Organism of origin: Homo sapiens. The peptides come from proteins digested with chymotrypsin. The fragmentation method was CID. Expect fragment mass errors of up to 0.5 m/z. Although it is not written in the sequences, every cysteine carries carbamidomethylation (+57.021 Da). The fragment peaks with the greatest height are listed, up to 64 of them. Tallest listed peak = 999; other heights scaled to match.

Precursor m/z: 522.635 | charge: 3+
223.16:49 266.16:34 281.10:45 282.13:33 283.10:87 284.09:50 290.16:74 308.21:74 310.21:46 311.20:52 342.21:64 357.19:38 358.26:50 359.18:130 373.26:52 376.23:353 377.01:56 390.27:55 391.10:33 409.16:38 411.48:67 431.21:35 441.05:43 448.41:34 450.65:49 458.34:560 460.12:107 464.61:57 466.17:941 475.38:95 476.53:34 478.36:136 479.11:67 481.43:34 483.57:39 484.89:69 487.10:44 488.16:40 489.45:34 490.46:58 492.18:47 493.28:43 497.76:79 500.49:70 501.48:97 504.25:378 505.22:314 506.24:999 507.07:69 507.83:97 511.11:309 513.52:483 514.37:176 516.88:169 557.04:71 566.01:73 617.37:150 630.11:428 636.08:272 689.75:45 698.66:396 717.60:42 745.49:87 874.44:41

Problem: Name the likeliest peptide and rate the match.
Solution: GIHKQKEKSRLQGG [99%]

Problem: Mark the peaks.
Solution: 283.10 b5++, 290.16 b3-H2O+, 308.21 b3+, 373.26 y7++, 460.12 y12-H2O+++, 466.17 y12+++, 475.38 b8++, 516.88 precursor-H2O+++, 566.01 y10++, 617.37 y6+, 630.11 y11++, 698.66 y12++, 717.60 b12++, 745.49 y7+, 874.44 y8+

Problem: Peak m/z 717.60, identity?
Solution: The identity of the m/z 717.60 peak is b12++: the first 12 residues (GIHKQKEKSRLQ), charge 2+.

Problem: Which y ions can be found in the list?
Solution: y6, y7, y8, y10, y11 and y12.

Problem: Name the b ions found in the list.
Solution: b3, b5, b8 and b12.

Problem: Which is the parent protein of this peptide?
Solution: Prostatic acid phosphatase (ACP3, P15309), residues 248 to 261.